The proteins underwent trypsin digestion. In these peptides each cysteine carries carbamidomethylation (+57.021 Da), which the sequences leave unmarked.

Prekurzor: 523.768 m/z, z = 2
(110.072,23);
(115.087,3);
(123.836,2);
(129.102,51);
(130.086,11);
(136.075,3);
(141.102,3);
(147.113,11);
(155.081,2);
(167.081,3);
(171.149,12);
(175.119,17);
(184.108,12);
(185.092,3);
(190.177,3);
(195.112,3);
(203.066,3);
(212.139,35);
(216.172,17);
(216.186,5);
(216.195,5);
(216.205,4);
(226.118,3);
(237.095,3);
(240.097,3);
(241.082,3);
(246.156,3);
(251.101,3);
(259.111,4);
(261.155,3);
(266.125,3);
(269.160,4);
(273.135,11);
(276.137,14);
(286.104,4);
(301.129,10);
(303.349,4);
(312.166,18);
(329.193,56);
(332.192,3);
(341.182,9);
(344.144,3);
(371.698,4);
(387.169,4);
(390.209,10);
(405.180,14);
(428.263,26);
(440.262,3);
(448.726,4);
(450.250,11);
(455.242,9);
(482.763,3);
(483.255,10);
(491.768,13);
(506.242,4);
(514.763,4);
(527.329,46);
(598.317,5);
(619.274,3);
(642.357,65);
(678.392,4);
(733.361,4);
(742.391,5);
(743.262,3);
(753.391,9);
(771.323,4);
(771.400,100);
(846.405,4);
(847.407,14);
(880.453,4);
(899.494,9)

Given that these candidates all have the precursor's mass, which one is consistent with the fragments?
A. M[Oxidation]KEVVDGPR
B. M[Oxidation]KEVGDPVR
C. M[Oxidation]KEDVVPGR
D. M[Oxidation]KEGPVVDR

C

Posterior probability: 99%
Assignments:
155.081  int PG
175.119  y1
212.139  b2-64
259.111  b2-17
276.137  b2
312.166  y3-17
329.193  y3
341.182  b3-64
344.144  int EDV
387.169  b3-18
405.180  b3
428.263  y4
450.250  y8(2+)
491.768  p-64(2+)
514.763  p-18(2+)
527.329  y5
619.274  b5
642.357  y6
753.391  y7-18
771.400  y7
899.494  y8